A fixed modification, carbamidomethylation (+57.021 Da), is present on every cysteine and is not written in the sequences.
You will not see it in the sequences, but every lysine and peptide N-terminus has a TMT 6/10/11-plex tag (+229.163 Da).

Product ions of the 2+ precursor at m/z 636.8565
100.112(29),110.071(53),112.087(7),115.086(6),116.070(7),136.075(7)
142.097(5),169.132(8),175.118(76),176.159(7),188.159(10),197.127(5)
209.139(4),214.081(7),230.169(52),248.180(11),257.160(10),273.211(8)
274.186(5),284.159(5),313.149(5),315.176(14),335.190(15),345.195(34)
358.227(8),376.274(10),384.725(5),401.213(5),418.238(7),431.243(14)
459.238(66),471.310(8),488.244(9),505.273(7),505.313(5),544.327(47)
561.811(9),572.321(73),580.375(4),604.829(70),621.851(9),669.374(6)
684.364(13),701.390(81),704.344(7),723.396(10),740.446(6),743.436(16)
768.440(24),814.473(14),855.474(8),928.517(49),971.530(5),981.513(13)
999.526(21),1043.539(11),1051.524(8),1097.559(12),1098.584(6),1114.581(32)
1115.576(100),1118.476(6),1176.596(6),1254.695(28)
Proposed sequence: DNIPVSGSVR (secure, 99%)
Modifications: only the fixed ones
Chemical formula: C51[13C]4H94N15[15N]O18
Monoisotopic mass: 1271.7037 Da
Mass error: -4.1 ppm
Share of listed intensity explained: 55%
Taxon: Nematostella vectensis
Neutral mass: 1271.698 Da
Assignments:
* 112.087 = imm. R-NH3
* 169.132 = int. PV-CO
* 175.118 = y1
* 197.127 = int. PV
* 230.169 = cleaved tag
* 257.160 = y2-NH3
* 274.186 = y2
* 284.159 = int. PVS
* 345.195 = b1
* 401.213 = y4-NH3
* 418.238 = y4
* 431.243 = a2
* 459.238 = b2
* 488.244 = y5-NH3
* 505.273 = y5
* 544.327 = a3
* 572.321 = b3
* 669.374 = b4
* 684.364 = y7-NH3
* 701.390 = y7
* 740.446 = a5
* 768.440 = b5
* 814.473 = y8
* 855.474 = b6
* 928.517 = y9
* 971.530 = a8
* 981.513 = b8-H2O
* 999.526 = b8
* 1098.584 = b9

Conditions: The sample under study is from Nematostella vectensis. The protease here was trypsin. Instrument | Q Exactive.